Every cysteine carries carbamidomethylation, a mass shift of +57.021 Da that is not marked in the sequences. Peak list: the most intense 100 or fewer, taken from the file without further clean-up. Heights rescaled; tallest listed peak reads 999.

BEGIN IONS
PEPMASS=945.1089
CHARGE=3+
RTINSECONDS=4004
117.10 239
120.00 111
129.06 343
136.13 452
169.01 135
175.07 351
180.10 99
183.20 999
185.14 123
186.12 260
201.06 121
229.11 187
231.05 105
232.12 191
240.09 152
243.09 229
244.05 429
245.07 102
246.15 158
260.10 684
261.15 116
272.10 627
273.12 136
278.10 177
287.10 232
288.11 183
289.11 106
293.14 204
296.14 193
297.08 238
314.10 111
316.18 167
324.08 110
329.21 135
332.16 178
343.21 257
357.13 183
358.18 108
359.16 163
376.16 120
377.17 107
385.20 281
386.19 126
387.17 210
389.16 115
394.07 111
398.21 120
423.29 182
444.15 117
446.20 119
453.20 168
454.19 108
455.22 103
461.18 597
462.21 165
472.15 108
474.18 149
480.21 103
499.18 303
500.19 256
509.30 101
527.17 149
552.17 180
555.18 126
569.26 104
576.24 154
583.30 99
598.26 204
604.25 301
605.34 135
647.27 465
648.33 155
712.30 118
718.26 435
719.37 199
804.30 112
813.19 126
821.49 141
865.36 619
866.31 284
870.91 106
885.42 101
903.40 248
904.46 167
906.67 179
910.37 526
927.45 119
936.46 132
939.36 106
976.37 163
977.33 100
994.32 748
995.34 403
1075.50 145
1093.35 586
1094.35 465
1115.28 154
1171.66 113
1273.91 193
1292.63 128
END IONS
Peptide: VCYETGKPAQTEYNVVEFAADNTAR (0.99)
PTMs: only the fixed ones
Elemental formula: C122H185N33O43S
Calculated monoisotopic mass: 2832.3025 Da
Measured neutral mass: 2832.305 Da
Order taken from the database: V1-C2, Y3-E4, T5-N14, N22-T23
Identified fragments: 120.00 F immonium, 136.13 Y immonium, 175.07 y1, 229.11 y2-NH3, 231.05 y4(2+), 246.15 y2, 260.10 b2, 324.08 y6(2+), 444.15 y4-NH3, 461.18 y4, 462.21 y4+i, 552.17 b4, 576.24 y5, 647.27 y6, 648.33 y6+i, 718.26 y7, 719.37 y7+i, 821.49 b14(2+), 865.36 y8, 866.31 y8+i, 870.91 b15(2+), 939.36 parent-H2O(3+), 994.32 y9, 995.34 y9+i, 1075.50 y10-H2O, 1093.35 y10, 1094.35 y10+i

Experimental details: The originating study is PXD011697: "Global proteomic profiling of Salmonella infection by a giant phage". Organism of origin: Salmonella phage SPN3US. Conditions of this sample: material: cells; medium: M9CA medium with glucose. The digesting enzyme was trypsin. These spectra were measured on Orbitrap Fusion Lumos. Fragment masses are of low resolution, good to about 0.5 m/z.